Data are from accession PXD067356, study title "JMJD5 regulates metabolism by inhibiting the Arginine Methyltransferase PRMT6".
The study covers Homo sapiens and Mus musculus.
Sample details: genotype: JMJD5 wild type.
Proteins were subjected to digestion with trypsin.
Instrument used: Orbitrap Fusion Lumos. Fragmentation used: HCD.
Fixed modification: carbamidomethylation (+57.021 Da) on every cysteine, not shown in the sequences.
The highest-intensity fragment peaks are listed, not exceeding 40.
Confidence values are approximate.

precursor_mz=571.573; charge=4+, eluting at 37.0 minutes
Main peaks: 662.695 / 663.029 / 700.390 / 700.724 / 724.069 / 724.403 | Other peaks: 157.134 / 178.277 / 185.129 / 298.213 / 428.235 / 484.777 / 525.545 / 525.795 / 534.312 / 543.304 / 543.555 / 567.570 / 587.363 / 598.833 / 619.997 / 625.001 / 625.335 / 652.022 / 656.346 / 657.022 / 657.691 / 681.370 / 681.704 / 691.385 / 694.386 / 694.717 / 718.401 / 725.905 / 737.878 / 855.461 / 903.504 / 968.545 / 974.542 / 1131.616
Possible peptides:
- LALINRKYDEVLHMVRNAK 0.99
Mods: none; Chemical formula: C101H171N31O27S; Bonds covered: 12 of 18; Measured neutral mass: 2282.263 Da
Fragment ions:
a2+	157.134
b2+	185.129
b3+	298.213
y7++	428.235
y8++	484.777
y17++++	525.545
y9-NH3++	525.795
y9++	534.312
y18++++	543.304
y18++++ isotope	543.555
y5+	587.363
y10++	598.833
y15+++	625.001
y15+++ isotope	625.335
y11++	656.346
y16+++	662.695
y16+++ isotope	663.029
y17+++	700.390
y17+++ isotope	700.724
y6+	718.401
y18+++	724.069
y18+++ isotope	724.403
y12++	737.878
y7+	855.461
y8+	968.545